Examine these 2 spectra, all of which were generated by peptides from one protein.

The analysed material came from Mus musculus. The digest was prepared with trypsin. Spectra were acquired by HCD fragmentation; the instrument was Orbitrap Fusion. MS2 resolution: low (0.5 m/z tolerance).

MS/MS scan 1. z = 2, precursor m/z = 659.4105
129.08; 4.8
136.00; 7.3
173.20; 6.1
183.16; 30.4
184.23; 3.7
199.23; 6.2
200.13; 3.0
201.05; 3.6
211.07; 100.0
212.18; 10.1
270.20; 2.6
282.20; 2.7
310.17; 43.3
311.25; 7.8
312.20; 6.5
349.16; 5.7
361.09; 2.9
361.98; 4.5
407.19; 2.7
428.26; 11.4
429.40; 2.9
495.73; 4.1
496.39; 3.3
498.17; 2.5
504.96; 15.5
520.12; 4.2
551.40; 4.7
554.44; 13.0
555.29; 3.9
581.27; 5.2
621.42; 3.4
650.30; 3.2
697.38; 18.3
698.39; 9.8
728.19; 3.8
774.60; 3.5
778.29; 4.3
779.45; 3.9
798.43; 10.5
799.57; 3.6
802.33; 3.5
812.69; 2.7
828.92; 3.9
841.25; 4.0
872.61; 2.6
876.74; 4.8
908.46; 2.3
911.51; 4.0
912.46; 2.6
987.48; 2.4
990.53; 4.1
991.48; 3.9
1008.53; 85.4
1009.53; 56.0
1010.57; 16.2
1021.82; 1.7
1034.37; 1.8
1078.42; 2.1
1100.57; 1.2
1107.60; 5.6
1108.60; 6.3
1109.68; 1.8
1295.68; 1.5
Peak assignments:
428.26	y4
697.38	y7 +PAT
349.16	y7 2+
798.43	y8 +T
911.51	y9 +L
1008.53	y10 +P
504.96	y10 2+
1107.60	y11 +V
554.44	y11 2+
211.07	b2 +PL
310.17	b3 +V
407.19	b4 +P
621.42	b6 +LT
987.48	b10
1100.57	b11 +I
129.08	y1-H2O
201.05	y2-NH3
990.53	y10-H2O
872.61	b9-H2O
183.16	a2
282.20	a3
429.40	y4 13C
698.39	y7 13C
799.57	y8 13C
912.46	y9 13C
1009.53	y10 13C
Rank 1: PLVPLTPATPIAK
Posterior probability: 0.99

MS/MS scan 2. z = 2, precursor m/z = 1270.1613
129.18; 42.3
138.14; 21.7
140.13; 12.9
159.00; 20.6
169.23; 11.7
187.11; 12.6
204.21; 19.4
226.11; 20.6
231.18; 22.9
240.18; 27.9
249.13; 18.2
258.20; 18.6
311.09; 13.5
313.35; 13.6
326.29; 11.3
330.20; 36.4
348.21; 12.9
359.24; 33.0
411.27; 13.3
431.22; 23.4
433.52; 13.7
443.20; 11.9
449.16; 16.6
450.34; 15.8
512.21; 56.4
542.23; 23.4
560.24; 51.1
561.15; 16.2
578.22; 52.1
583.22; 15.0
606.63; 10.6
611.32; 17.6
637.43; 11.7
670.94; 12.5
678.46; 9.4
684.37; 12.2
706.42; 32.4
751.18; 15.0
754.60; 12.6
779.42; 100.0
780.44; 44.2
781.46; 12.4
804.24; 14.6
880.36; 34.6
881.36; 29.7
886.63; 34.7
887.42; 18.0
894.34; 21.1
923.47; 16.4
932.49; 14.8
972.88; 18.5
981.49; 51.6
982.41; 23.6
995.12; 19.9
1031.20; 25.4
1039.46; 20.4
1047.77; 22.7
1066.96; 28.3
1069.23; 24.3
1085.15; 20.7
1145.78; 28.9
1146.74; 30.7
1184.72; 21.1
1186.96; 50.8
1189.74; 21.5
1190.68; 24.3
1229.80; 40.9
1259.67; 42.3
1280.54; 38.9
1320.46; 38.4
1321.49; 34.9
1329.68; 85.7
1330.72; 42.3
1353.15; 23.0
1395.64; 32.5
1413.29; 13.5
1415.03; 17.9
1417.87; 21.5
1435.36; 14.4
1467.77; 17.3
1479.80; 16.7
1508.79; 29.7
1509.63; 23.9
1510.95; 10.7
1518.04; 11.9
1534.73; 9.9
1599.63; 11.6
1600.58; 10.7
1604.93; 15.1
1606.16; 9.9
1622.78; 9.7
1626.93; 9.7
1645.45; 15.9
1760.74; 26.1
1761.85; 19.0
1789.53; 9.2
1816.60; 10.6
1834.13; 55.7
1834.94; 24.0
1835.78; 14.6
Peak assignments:
411.27	y3 +TYK
512.21	y4 +T
611.32	y5 +V
779.42	y7 +PA
880.36	y8 +T
1280.54	y12
1395.64	y13 +D
1508.79	y14 +I
1834.13	y17 +PEV
981.49	y18 2+ +K
249.13	b2 +FT
348.21	b3 +V
449.16	b4 +T
578.22	b5 +E
706.42	b6 +K
932.49	b8 +PE
1259.67	b11 +VID
1760.74	b16
129.18	y1-H2O
231.18	b2-H2O
330.20	b3-H2O
431.22	b4-H2O
560.24	b5-H2O
678.46	a6
561.15	b5-H2O 13C
780.44	y7 13C
1509.63	y14 13C
1761.85	b16 13C
1834.94	y17 13C
Rank 1: FTVTEKPEVIDASELTPAVTTYK
Posterior probability: 0.99

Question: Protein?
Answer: Immunoglobulin G-binding protein G (spg, P06654, Streptococcus sp.).

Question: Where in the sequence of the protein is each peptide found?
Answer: FTVTEKPEVIDASELTPAVTTYK (278-300), PLVPLTPATPIAK (373-385).

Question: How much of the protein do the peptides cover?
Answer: 8% of the protein: 36 of 448 residues.